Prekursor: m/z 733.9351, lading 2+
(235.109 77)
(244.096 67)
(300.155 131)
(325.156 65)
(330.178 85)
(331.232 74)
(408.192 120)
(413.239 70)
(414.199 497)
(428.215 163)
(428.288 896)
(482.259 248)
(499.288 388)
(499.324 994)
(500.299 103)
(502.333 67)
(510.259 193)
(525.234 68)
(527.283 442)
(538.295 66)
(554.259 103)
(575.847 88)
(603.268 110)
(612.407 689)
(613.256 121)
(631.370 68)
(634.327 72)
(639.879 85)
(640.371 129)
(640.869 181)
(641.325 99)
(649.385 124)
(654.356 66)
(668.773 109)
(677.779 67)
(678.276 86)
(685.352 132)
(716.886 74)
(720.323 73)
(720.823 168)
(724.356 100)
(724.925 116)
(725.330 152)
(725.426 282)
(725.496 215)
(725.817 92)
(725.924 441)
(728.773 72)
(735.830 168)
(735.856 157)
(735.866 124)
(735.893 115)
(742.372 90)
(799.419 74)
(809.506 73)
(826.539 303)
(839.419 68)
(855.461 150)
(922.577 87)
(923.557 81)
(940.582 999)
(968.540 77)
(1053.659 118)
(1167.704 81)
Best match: AVENINTLIAPALK
Confidence: near certain
Molecular formula: C66H115N17O20
Theoretical neutral mass: 1465.8504 Da
Precursor mass error: +3.6 ppm
Explained intensity: 63%
Protein match: Enolase (eno, A0A5C6KHF9)
Position in protein: 66-79
Fragment matches: 300.155 b3, 331.232 y3, 414.199 b4, 428.288 y4, 499.288 a5, 499.324 y5, 510.259 b5-NH3, 527.283 b5, 575.847 y11-NH3^2, 612.407 y6, 639.879 y12-H2O^2, 640.371 y12-NH3^2, 640.869 y12-NH3^2 13C, 641.325 b6, 724.356 b7-H2O, 724.925 p-H2O^2, 725.496 y7, 742.372 b7, 809.506 y8-NH3, 826.539 y8, 855.461 b8, 922.577 y9-H2O, 923.557 y9-NH3, 940.582 y9, 968.540 b9, 1053.659 y10, 1167.704 y11

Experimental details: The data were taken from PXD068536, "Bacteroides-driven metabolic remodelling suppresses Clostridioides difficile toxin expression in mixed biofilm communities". Sample species: Phocaeicola dorei CL02T00C15. Sample conditions: strain: CL02T00C15; medium: SAB+ broth. The peptides come from proteins digested with trypsin. The peptides were measured on timsTOF Pro.